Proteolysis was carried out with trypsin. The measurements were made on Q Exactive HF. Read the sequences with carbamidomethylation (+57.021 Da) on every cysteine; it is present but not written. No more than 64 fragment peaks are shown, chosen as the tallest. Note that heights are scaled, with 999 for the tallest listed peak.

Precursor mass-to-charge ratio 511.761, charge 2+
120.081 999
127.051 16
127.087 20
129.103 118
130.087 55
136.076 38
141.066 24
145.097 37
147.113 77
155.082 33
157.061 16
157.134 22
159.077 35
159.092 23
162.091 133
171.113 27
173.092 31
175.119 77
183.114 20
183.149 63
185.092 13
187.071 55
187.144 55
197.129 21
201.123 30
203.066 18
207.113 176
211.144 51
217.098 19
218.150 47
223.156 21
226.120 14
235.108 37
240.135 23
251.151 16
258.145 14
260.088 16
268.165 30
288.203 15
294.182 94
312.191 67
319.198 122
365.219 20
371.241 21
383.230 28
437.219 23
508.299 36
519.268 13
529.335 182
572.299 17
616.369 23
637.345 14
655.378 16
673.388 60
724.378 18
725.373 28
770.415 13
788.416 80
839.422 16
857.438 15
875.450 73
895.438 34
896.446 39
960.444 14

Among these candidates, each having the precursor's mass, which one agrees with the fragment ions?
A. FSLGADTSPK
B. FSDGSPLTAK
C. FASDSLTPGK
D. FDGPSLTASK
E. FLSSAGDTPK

B; FSDGSPLTAK. Counting the matched b and y ions gives 4 for A, 9 for B, 2 for C, 2 for D and 2 for E.

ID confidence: 99%
Ions assigned:
120.081	F immonium
529.335	y5
207.113	a2
319.198	y3
129.103	y1-H2O
294.182	int. PLT-H2O
788.416	y8
147.113	y1
875.450	y9
312.191	int. PLT
183.149	int. PL-CO
673.388	y7
130.087	y1-NH3
211.144	int. PL
218.150	y2
235.108	b2
145.097	int. TA-CO
155.082	int. TA-H2O
173.092	int. TA
201.123	y2-NH3
383.230	int. PLTA
616.369	y6
217.098	b2-H2O
203.066	int. SD
655.378	y7-H2O
260.088	int. SDG
857.438	y9-H2O
185.092	int. SP